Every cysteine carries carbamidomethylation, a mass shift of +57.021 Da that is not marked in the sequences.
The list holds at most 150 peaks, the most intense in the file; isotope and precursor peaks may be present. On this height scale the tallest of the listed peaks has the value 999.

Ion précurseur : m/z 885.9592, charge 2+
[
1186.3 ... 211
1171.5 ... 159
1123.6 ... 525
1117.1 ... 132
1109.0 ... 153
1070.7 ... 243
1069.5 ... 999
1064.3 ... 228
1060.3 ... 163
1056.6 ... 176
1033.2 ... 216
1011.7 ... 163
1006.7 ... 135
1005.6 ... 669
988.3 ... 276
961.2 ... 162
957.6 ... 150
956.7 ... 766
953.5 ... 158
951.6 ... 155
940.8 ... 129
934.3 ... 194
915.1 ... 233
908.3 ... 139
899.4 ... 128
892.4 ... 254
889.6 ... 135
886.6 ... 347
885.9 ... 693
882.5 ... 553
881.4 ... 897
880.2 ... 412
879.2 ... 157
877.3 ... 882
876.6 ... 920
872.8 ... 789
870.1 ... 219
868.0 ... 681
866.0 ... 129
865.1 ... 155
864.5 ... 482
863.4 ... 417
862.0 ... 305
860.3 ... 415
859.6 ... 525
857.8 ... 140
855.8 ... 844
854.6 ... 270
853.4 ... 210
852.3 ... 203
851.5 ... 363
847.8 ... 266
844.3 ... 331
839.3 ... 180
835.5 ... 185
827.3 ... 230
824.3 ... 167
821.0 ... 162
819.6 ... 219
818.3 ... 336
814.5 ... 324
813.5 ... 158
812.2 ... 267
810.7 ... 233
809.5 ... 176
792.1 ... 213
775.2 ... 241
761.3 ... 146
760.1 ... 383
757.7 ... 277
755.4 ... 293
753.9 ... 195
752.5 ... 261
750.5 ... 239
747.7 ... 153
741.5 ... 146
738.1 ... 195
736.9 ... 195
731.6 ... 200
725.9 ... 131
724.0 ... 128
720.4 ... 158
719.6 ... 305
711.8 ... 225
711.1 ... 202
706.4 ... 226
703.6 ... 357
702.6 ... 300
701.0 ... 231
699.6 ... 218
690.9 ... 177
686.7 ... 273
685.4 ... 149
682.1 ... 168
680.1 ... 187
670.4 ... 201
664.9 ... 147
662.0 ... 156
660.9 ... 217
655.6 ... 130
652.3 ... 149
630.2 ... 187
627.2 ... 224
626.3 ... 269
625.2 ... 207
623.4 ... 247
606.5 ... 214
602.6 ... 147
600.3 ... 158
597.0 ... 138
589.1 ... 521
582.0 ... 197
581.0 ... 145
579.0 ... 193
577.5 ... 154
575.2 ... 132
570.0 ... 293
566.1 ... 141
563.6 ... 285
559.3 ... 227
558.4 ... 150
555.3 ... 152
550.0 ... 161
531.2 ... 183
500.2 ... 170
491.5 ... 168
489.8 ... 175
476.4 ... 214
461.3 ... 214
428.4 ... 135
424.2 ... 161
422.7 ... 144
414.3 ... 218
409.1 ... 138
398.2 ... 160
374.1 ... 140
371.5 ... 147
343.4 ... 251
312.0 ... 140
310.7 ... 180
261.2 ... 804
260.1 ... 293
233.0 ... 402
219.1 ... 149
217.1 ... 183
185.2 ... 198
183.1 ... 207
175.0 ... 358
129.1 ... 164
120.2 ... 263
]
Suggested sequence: IFLDNVLGM(ox)EFSTIR
Estimated confidence: confident, 99%
Chemical formula: C80H127N19O24S
Monoisotopic mass: 1769.9022 Da
Cleavages seen: 9 of 14
Residues the ladder does not order: I1-F2, D4-V6, S12-I14
Assignments: imm(F) = 120.2; y1 = 175.0; a2 = 233.0; b2 = 261.2; b3 = 374.1; a4 = 461.3; y4 = 476.4; y5 = 623.4; b6-NH3 = 685.4; b6 = 702.6; y6 = 752.5; y7 = 899.4; y8 = 956.7; y8+i = 957.6; y9 = 1069.5; y9+i = 1070.7

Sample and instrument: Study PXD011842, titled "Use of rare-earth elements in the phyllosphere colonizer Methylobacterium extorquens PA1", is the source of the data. Sample species: Methylorubrum extorquens PA1. Conditions of this sample: strain: PA1; material: bacterial cells; setting: in planta (Arabidopsis thaliana phyllosphere). Digested with trypsin. Note that the data were acquired on Orbitrap Fusion with HCD fragmentation. MS2 resolution: low (0.5 m/z tolerance).